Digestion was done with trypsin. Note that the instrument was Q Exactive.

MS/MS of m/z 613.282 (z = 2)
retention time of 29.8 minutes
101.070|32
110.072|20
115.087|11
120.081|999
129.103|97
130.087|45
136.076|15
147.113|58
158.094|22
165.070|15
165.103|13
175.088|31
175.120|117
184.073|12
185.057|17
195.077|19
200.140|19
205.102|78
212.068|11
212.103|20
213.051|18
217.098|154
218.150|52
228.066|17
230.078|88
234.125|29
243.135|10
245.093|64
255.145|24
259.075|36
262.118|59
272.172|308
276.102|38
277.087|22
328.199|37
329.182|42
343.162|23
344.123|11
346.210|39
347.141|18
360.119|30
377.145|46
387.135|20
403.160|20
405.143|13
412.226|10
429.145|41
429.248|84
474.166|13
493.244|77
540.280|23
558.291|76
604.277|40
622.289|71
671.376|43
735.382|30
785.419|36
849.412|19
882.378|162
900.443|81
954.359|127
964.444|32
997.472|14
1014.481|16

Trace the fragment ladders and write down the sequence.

Precursor (2+) at m/z 613.282: neutral mass 1224.549 Da.

The y-ion series, read from the C-terminus, with a start of 19.018 (water plus a proton):
y1 147.113: +128.095 = K
y2 218.150: +71.037 = A
y3 346.210: +128.060 = Q
y4 493.244: +147.034 = M(+15.99)
y5 622.289: +129.045 = E
y6 735.382: +113.093 = L/I
y7 849.412: +114.030 = N
y8 964.444: +115.032 = D
Step from the final y ion to the whole peptide (MH+): 261.11 = a gap that may be F + N (this step gives no order)

b ions read from the N-terminal end; the starting point is a proton (1.007):
b2 262.118: +261.111 = a gap that may be F + N (this step gives no order)
b3 377.145: +115.027 = D
b5 604.277: +227.132 = a gap that may be A + R, or L/I + N, or Q + V (this step gives no order)

Reading, N- to C-terminus: [261.111 Da]DNLEM(ox)QAK (unresolved stretches are given as masses). L = Leu or Ile.

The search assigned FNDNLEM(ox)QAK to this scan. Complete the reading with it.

Gap 261.111 -> FN (261.111)
The whole peptide comes to 1224.544 Da, against 1224.549 measured.

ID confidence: firm
Ions assigned:
* 147.11 = y1
* 218.15 = y2
* 346.21 = y3
* 493.24 = y4
* 622.29 = y5
* 735.38 = y6
* 849.41 = y7
* 964.44 = y8
* 262.12 = b2
* 377.15 = b3
* 604.28 = b5
* 129.10 = y1-18
* 130.09 = y1-17
* 200.14 = y2-18
* 328.20 = y3-18
* 329.18 = y3-17
* 429.25 = y4-64
* 558.29 = y5-64
* 671.38 = y6-64
* 785.42 = y7-64
* 900.44 = y8-64
* 245.09 = b2-17
* 360.12 = b3-17
* 474.17 = b4-17
* 234.13 = a2
* 230.08 = int. ND
* 243.14 = int. LE
* 259.08 = int. EM(ox)-18
* 276.10 = int. M(ox)Q
* 277.09 = int. EM(ox)
* 343.16 = int. DNL
* 344.12 = int. NDN
* 347.14 = int. M(ox)QA
* 387.14 = int. EM(ox)Q-18
* 405.14 = int. EM(ox)Q
* 101.07 = imm(Q)
* 120.08 = imm(F)